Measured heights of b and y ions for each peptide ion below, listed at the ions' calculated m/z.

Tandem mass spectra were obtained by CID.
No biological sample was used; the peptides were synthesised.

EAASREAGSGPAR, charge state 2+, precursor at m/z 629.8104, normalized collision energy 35
[201.087, 1] b2
[246.156, 2] y2
[272.124, 1] b3
[343.209, 1] y3
[358.172, 1] b7^2+
[359.156, 1] b4
[372.685, 1] y8^2+
[400.230, 1] y4
[430.199, 1] b9^2+
[450.736, 100] y9^2+
[458.710, 1] b10^2+
[487.262, 2] y5
[494.252, 1] y10^2+
[507.236, 1] b11^2+
[515.257, 8] b5
[544.284, 9] y6
[565.289, 4] y12^2+
[615.321, 17] y7
[644.300, 4] b6
[715.337, 4] b7
[744.363, 16] y8
[772.358, 1] b8
[859.390, 1] b9
[900.465, 1] y9
[916.412, 1] b10
[987.497, 1] y10
[1013.465, 9] b11
[1058.534, 1] y11
[1084.502, 9] b12
[1129.571, 1] y12

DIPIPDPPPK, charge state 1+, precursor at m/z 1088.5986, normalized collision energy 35
[326.171, 1] b3
[341.218, 9] y3
[438.271, 100] y4
[439.255, 3] b4
[536.308, 1] b5
[650.351, 6] y6
[651.335, 1] b6
[748.388, 1] b7
[763.435, 1] y7
[845.440, 1] b8
[860.488, 11] y8
[942.493, 6] b9
[973.572, 14] y9

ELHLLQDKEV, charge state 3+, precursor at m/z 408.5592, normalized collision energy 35
[118.086, 7] y1
[188.116, 1] y3^2+
[243.134, 4] b2
[245.629, 5] y4^2+
[247.129, 1] y2
[247.142, 1] b4^2+
[303.684, 9] b5^2+
[309.658, 23] y5^2+
[366.200, 2] y6^2+
[367.713, 4] b6^2+
[375.224, 14] y3
[380.193, 6] b3
[422.742, 1] y7^2+
[425.227, 1] b7^2+
[489.274, 3] b8^2+
[490.251, 100] y4
[491.272, 26] y8^2+
[493.277, 1] b4
[547.814, 2] y9^2+
[553.796, 8] b9^2+
[606.361, 10] b5
[618.309, 18] y5
[734.420, 1] b6
[849.446, 1] b7
[977.541, 1] b8